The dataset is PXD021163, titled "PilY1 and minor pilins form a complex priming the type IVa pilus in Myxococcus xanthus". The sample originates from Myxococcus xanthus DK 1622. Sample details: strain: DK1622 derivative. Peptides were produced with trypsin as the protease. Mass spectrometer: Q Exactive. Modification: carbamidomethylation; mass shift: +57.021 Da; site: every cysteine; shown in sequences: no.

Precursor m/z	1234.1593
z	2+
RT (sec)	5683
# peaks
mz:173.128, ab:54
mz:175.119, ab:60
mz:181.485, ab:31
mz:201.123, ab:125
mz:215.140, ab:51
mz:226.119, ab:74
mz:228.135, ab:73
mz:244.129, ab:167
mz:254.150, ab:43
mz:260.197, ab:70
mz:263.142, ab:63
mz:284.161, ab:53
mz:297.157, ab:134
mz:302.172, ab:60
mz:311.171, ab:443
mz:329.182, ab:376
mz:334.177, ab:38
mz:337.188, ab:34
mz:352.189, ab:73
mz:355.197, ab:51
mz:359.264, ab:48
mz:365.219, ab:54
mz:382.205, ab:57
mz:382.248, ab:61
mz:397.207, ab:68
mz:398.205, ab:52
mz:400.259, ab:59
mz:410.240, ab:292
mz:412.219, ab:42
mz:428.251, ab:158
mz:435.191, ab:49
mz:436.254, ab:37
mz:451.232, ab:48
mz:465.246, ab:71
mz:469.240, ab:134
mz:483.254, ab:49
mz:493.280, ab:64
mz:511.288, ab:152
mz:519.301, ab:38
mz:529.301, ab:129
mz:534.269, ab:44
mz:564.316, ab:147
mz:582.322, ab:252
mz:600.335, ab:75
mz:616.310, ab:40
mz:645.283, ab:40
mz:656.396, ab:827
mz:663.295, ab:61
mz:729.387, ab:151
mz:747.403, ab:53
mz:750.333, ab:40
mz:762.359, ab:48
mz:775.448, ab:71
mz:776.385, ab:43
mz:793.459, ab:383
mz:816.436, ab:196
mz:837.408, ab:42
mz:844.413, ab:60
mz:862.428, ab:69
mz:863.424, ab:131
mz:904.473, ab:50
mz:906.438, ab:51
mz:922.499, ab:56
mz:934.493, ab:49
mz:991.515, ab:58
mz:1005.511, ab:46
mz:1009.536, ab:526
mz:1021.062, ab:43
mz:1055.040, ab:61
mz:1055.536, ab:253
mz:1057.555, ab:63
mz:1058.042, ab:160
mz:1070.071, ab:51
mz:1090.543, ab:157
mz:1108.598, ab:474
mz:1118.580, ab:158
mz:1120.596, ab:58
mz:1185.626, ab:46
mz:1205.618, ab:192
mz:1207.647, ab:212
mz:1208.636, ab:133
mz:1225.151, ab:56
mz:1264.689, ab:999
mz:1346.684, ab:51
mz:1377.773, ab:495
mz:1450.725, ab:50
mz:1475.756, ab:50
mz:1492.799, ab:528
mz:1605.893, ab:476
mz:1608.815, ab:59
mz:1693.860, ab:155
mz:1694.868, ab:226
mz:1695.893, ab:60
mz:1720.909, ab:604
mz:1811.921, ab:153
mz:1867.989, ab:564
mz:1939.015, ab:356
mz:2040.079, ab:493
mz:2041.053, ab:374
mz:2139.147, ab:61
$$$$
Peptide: GGITVTAFDLDIGVVSEHPAEVIK - 99%
PTMs: none
Precursor error: +1.4 ppm
Share of listed intensity explained: 69%
Cleavages seen: 17 of 23
Protein's organism: Myxococcus xanthus
Precursor neutral mass: 2466.304 Da
Annotated peaks: 173.128 [internal TV-CO] | 201.123 [internal TV] | 215.140 [internal IT] | 228.135 [b3] | 260.197 [y2] | 284.161 [internal TVT-H2O] | 302.172 [internal TVT] | 311.171 [b4-H2O] | 329.182 [b4] | 359.264 [y3] | 397.207 [internal PAEV] | 400.259 [a5] | 410.240 [b5-H2O] | 428.251 [b5] | 511.288 [b6-H2O] | 529.301 [b6] | 582.322 [b7-H2O] | 600.335 [b7] | 656.396 [y6] | 729.387 [b8-H2O] | 747.403 [b8] | 775.448 [y7-H2O] | 793.459 [y7] | 844.413 [b9-H2O] | 862.428 [b9] | 922.499 [y8] | 934.493 [y17++] | 991.515 [y9-H2O] | 1009.536 [y9] | 1055.040 [b21++] | 1070.071 [y20++] | 1090.543 [b11] | 1108.598 [y10] | 1120.596 [y21++] | 1185.626 [b12-H2O] | 1225.151 [prec-H2O++] | 1264.689 [y12] | 1377.773 [y13] | 1492.799 [y14] | 1605.893 [y15] | 1720.909 [y16] | 1811.921 [b18] | 1867.989 [y17] | 1939.015 [y18] | 2040.079 [y19] | 2139.147 [y20]